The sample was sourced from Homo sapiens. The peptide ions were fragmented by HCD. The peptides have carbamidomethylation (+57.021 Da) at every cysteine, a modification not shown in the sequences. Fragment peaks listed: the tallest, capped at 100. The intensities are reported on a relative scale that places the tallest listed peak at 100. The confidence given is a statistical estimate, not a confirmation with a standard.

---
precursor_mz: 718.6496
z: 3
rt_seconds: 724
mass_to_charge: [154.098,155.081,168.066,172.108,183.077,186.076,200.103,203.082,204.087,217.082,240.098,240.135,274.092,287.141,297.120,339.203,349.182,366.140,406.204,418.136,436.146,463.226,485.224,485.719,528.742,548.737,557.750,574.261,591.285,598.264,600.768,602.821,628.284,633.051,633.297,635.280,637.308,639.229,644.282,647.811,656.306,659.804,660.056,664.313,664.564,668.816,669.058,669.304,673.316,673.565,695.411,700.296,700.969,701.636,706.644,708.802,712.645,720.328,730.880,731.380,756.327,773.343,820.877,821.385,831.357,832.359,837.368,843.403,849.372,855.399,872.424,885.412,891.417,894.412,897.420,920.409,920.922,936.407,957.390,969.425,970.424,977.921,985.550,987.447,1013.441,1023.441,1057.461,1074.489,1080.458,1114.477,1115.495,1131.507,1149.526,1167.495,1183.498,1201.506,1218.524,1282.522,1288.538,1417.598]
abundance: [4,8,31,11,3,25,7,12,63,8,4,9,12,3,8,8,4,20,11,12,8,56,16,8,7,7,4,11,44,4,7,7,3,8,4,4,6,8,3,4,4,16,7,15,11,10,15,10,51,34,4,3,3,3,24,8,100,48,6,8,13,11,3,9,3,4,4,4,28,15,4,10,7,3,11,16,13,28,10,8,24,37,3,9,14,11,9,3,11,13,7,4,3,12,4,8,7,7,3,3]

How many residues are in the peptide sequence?
22 residues in total.

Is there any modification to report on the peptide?
None.

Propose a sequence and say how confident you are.
QADGSRASVDSGSSEEQGGSSR
Conf.: almost certain, 99%
Not ruled out: -

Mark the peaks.
172.11 -> a2, 183.08 -> b2-NH3, 200.10 -> b2, 217.08 -> SE internal, 287.14 -> y6-H2O^2+, 297.12 -> b3-H2O, 349.18 -> y3, 406.20 -> y4, 463.23 -> y5, 485.22 -> b10-H2O^2+, 485.72 -> b10-NH3^2+, 528.74 -> b11-H2O^2+, 557.75 -> b12-NH3^2+, 574.26 -> y6-NH3, 591.29 -> y6, 598.26 -> b6-NH3, 600.77 -> b13-H2O^2+, 644.28 -> b14-H2O^2+, 669.30 -> b7-NH3, 708.80 -> b15-H2O^2+, 712.65 -> prec-H2O^3+, 720.33 -> y7, 756.33 -> b8-NH3, 831.36 -> y8-H2O, 849.37 -> y8, 855.40 -> b9-NH3, 872.42 -> b9, 920.41 -> y19^2+, 936.41 -> y9, 970.42 -> b10-NH3, 977.92 -> y20^2+, 987.45 -> b10, 1013.44 -> y21^2+, 1023.44 -> y10, 1057.46 -> b11-NH3, 1074.49 -> b11, 1080.46 -> y11, 1114.48 -> b12-NH3, 1131.51 -> b12, 1167.50 -> y12, 1201.51 -> b13-NH3, 1218.52 -> b13, 1282.52 -> y13, 1288.54 -> b14-NH3, 1417.60 -> b15-NH3

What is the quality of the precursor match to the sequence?
Using the theoretical m/z of 718.6478, one obtains an error of +2.4 ppm.